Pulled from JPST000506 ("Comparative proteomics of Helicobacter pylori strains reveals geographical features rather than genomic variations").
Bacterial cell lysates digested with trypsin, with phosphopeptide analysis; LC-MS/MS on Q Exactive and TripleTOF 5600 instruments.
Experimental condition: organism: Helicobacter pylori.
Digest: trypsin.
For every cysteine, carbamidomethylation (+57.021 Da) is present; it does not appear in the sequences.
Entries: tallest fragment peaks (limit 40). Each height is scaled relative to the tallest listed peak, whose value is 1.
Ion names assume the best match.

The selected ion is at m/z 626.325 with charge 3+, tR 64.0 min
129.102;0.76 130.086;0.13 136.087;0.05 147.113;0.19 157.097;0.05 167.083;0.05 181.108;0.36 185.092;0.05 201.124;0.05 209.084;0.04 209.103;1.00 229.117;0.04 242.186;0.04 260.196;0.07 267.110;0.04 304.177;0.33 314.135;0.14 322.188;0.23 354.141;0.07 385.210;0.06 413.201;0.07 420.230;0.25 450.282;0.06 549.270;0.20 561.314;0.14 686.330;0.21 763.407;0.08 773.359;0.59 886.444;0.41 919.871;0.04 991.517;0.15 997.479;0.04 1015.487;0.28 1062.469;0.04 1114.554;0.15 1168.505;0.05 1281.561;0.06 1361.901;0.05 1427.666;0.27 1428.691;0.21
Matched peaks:
* 147.113 = y1 +K
* 260.196 = y2 +L
* 420.230 = y3 +C
* 549.270 = y4 +E
* 686.330 = y5 +H
* 773.359 = y6 +S
* 886.444 = y7 +I
* 1015.487 = y8 +E
* 1114.554 = y9 +V
* 1427.666 = y12 +PSE
* 209.103 = b2 +HA
* 322.188 = b3 +L
* 450.282 = b4 +K
* 763.407 = b7 +PSE
* 991.517 = b9 +VE
* 129.102 = y1-H2O
* 130.086 = y1-NH3
* 242.186 = y2-H2O
* 997.479 = y8-H2O
* 304.177 = b3-H2O
* 181.108 = a2
* 157.097 = PS-CO internal
* 167.083 = PS-H2O internal
* 185.092 = PS internal
* 201.124 = IS internal
* 229.117 = EV internal
* 267.110 = HE internal
* 314.135 = PSE internal
* 354.141 = SHE internal
* 413.201 = PSEV internal
Peptide: HALKPSEVEISHECLK
Confidence in the match: firm
Formula: C81H133N23O26S | Calculated monoisotopic mass: 1875.9513 Da | Matched intensity: 90% | Bond coverage: 12 of 15 | Source protein: Lon protease (lon, P55995) | Location: 526-541 | Organism: Helicobacter pylori | Observed mass: 1875.953 Da | Order taken from the database: H1-A2, P5-E7